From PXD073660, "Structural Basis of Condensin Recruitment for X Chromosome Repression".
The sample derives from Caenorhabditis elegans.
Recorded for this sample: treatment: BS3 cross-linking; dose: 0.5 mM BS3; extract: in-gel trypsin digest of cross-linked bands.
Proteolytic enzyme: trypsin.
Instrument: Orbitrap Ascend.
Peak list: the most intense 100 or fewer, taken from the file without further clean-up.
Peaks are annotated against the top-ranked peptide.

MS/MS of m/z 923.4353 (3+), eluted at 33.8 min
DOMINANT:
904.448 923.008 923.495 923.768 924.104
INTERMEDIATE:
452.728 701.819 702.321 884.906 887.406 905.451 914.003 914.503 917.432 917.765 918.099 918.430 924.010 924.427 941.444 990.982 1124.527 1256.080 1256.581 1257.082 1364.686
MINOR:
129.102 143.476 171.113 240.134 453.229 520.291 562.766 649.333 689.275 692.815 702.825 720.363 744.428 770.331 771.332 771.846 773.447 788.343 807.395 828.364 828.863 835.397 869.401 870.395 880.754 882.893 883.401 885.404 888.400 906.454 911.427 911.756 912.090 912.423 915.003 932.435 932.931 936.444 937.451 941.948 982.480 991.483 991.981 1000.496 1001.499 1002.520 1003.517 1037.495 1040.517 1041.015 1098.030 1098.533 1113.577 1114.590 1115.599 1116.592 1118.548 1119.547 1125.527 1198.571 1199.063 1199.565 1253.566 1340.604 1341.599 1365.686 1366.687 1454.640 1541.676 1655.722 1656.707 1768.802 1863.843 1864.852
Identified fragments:
- 129.102: y1-H2O
- 240.134: b2-H2O
- 520.291: y4
- 562.766: y10^2+
- 649.333: y5
- 689.275: b6
- 770.331: b7-H2O
- 788.343: b7
- 828.364: y15^2+
- 828.863: y15^2+ isotope
- 835.397: y7
- 869.401: b8-H2O
- 884.906: y16^2+
- 885.404: y16^2+ isotope
- 887.406: b8
- 917.432: parent-H2O^3+
- 917.765: parent-H2O^3+ isotope
- 918.099: parent-H2O^3+ 2nd isotope
- 918.430: parent-H2O^3+ 3rd isotope
- 932.435: y17-H2O^2+
- 932.931: y17-NH3^2+
- 936.444: y8
- 937.451: y8 isotope
- 941.444: y17^2+
- 941.948: y17^2+ isotope
- 982.480: b9-H2O
- 990.982: y18^2+
- 991.483: y18^2+ isotope
- 991.981: y18^2+ 2nd isotope
- 1000.496: b9
- 1001.499: b9 isotope
- 1037.495: y9
- 1040.517: y19^2+
- 1041.015: y19^2+ isotope
- 1098.030: y20^2+
- 1098.533: y20^2+ isotope
- 1113.577: b10
- 1124.527: y10
- 1125.527: y10 isotope
- 1198.571: y22^2+
- 1199.063: y22^2+ isotope
- 1199.565: y22^2+ 2nd isotope
- 1253.566: y11
- 1256.080: y23^2+
- 1256.581: y23^2+ isotope
- 1257.082: y23^2+ 2nd isotope
- 1340.604: y12
- 1341.599: y12 isotope
- 1454.640: y13
- 1541.676: y14
- 1655.722: y15
- 1768.802: y16
Leading candidate: (ac)-SKDSNDVVILNSNSESTTGEENKMK
Conf.: medium
Alternatives: none found
Observed mass: 2767.284 Da